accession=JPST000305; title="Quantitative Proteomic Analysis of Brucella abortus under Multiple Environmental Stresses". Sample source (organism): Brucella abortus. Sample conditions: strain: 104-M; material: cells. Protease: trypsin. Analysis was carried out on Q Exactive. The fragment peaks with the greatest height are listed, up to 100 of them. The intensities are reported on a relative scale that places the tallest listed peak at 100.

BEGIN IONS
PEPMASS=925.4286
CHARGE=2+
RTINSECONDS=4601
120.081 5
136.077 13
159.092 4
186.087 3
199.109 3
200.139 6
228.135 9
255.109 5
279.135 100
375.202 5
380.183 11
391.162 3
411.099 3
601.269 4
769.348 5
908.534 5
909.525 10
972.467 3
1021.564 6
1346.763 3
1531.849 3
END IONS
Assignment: NLFENPAWYTAYTPY [90%]
Mods: none
Error: +3.6 ppm
Matched intensity: 82%
Protein: Glycine dehydrogenase (decarboxylating) (gcvP, P62920)
Assigned peaks: F immonium = 120.081, Y immonium = 136.077, W immonium = 159.092, internal TP = 199.109, a2 = 200.139, b2 = 228.135, y2 = 279.135, b3 = 375.202, y3 = 380.183, internal FEN = 391.162, b5-17 = 601.269, b7-17 = 769.348, b8 = 972.467